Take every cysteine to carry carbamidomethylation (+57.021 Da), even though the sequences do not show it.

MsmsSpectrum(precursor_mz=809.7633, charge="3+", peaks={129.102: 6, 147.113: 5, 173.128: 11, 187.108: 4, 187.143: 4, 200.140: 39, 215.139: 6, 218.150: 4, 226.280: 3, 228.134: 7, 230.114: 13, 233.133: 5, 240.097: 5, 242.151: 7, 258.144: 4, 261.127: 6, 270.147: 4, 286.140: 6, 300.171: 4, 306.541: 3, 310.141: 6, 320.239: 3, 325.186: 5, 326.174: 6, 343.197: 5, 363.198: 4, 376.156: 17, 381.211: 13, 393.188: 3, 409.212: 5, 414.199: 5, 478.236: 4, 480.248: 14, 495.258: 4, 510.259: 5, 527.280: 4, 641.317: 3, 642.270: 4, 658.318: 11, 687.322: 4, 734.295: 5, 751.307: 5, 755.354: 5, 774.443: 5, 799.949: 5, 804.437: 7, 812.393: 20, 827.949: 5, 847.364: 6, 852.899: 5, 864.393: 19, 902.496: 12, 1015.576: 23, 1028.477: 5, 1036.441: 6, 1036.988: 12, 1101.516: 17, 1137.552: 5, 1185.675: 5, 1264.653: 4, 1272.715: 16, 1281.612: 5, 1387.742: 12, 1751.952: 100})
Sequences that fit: {"QPTVSYPGPLDSGLLQEELQKK": "90%"}
Modified residues: none; Molecular formula: C108H175N27O36; Precursor error: -0.5 ppm; Intensity explained: 46%; Cleavages seen: 8 of 21; Organism: Trichoplusia ni; Precursor neutral mass: 2426.268 Da
Fragment matches: 129.102 y1-H2O; 147.113 y1; 187.108 int(VS); 242.151 int(LQ); 258.144 int(SGL); 310.141 b3-NH3; 409.212 b4-NH3; 480.248 int(PGPLD); 495.258 b5-H2O; 658.318 b6-H2O; 812.393 b8-H2O; 827.949 y15^2; 902.496 y7; 1015.576 y8; 1137.552 b11-H2O; 1185.675 y10; 1272.715 y11; 1281.612 b13-H2O; 1387.742 y12; 1751.952 y16

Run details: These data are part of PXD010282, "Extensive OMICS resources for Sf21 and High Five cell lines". Species listed for the study: Spodoptera frugiperda and Trichoplusia ni. The sample: strain: High Five; material: cells; extract: tryptic peptides, high pH reversed-phase prefractionated; method: MaxQuant Andromeda peak list, HCD FTMS. Enzyme: trypsin. Fragment m/z values are singly charged equivalents where a charge could be assigned, and as recorded otherwise.